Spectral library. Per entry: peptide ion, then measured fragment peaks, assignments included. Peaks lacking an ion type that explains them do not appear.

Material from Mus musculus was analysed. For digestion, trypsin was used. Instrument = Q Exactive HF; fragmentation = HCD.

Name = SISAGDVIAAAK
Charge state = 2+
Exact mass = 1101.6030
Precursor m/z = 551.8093
[129.1023,11%] (y1-H2O) / [130.0861,11%] (y1-NH3) / [131.0816,7%] (int(SA-CO)) / [147.1127,17%] (y1) / [159.0762,6%] (int(SA)) / [173.1284,100%] (a2)
[201.1231,24%] (b2) / [218.1494,3%] (y2) / [270.1453,6%] (b3-H2O) / [272.1238,2%] (int(GDV)) / [288.1559,5%] (b3) / [289.1867,6%] (y3)
[331.1250,4%] (int(SAGD)) / [341.1808,2%] (b4-H2O) / [343.1607,2%] (int(AGDV)) / [360.2241,11%] (y4) / [473.3073,8%] (y5) / [543.2987,4%] (prec-NH3++)
[572.3755,6%] (y6) / [687.4017,3%] (y7) / [744.4244,18%] (y8) / [815.4588,8%] (y9) / [902.4933,36%] (y10)
//
Confidence: almost certain

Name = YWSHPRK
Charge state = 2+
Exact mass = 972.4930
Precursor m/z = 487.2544
[110.0718,32%] (immonium H) / [129.1025,51%] (y1-H2O) / [130.0867,35%] (y1-NH3) / [136.0757,58%] (immonium Y) / [147.1129,33%] (y1) / [159.0922,16%] (immonium W)
[312.6843,14%] (y5++) / [322.1554,40%] (a2) / [350.1506,14%] (b2) / [400.2668,42%] (y3) / [405.7215,20%] (y6++) / [537.3257,16%] (y4)
[624.3576,100%] (y5)
//
Confidence: almost certain

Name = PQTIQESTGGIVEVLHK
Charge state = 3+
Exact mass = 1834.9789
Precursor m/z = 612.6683
[101.0715,17%] (immonium Q) / [102.0553,27%] (immonium E) / [110.0716,55%] (immonium H) / [129.1024,100%] (y1-H2O) / [130.0864,39%] (y1-NH3) / [143.1179,40%] (int(GI-CO))
[147.1127,65%] (y1) / [171.1133,17%] (int(GI)) / [215.1399,13%] (int(TI)) / [226.1185,39%] (b2) / [228.1357,15%] (int(GGI)) / [251.1508,14%] (int(LH))
[266.1616,21%] (y2-H2O) / [284.1715,55%] (y2) / [327.1661,32%] (b3) / [362.7226,15%] (y6++) / [397.2573,25%] (y3) / [422.2380,16%] (b4-H2O)
[440.2512,28%] (b4) / [496.3253,20%] (y4) / [568.3098,34%] (b5) / [625.3669,47%] (y5) / [697.3505,30%] (b6) / [724.4347,94%] (y6)
[894.5443,25%] (y8) / [942.4494,14%] (b9) / [951.5609,45%] (y9) / [999.4816,15%] (b10) / [1052.6049,16%] (y10)
//
Confidence: almost certain

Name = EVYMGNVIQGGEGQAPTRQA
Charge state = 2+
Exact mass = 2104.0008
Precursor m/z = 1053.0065
[104.0533,4%] (immonium M) / [136.0755,29%] (immonium Y) / [201.1236,14%] (a2) / [214.1179,4%] (int(NV)) / [229.1178,30%] (b2) / [271.1403,9%] (int(GNV))
[295.1118,7%] (int(YM)) / [303.1118,10%] (int(MGN)) / [374.1693,20%] (b3-H2O) / [384.2249,4%] (int(GNVI)) / [392.1807,39%] (b3) / [402.1816,11%] (int(MGNV))
[466.1765,12%] (int(YMGN)) / [505.2122,7%] (b4-H2O) / [562.2330,6%] (b5-H2O) / [572.3146,88%] (y5) / [643.3515,38%] (y6) / [676.2745,6%] (b6-H2O)
[677.2626,20%] (b6-NH3) / [694.2800,10%] (b6) / [771.4072,6%] (y7) / [775.3423,29%] (b7-H2O) / [776.3333,24%] (b7-NH3) / [793.3526,23%] (b7)
[828.4290,34%] (y8) / [889.4149,8%] (b8-NH3) / [906.4409,6%] (b8) / [957.4753,10%] (y9) / [1014.4974,18%] (y10) / [1071.5154,100%] (y11)
[1181.5573,7%] (y12-H2O) / [1182.5504,20%] (y12-NH3) / [1199.5750,91%] (y12) / [1312.6613,85%] (y13) / [1411.7278,16%] (y14) / [1525.7744,10%] (y15)
[1582.7848,27%] (y16) / [1713.8213,5%] (y17)
//
Confidence: almost certain

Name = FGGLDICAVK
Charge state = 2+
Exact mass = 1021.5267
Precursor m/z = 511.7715
[120.0809,100%] (immonium F) / [129.1021,6%] (y1-H2O) / [130.0864,5%] (y1-NH3) / [143.1176,5%] (int(GL-CO)) / [147.1127,10%] (y1) / [171.1132,2%] (int(GL))
[177.1022,13%] (a2) / [189.1063,2%] (int(IC-CO)) / [201.1239,2%] (int(LD-CO)) / [205.0970,16%] (b2) / [217.0996,2%] (int(IC)) / [228.1341,1%] (int(GGL))
[229.1194,2%] (int(LD)) / [246.1812,4%] (y2) / [262.1179,12%] (b3) / [286.1389,3%] (int(GLD)) / [288.1377,2%] (int(ICA)) / [317.2183,4%] (y3)
[332.1252,3%] (int(DIC)) / [343.1605,4%] (int(GGLD)) / [403.1620,5%] (int(DICA)) / [420.2276,7%] (y4) / [533.3118,7%] (y5) / [648.3375,13%] (y6)
[761.4244,3%] (y7) / [818.4417,11%] (y8) / [875.4635,23%] (y9)
//
Confidence: almost certain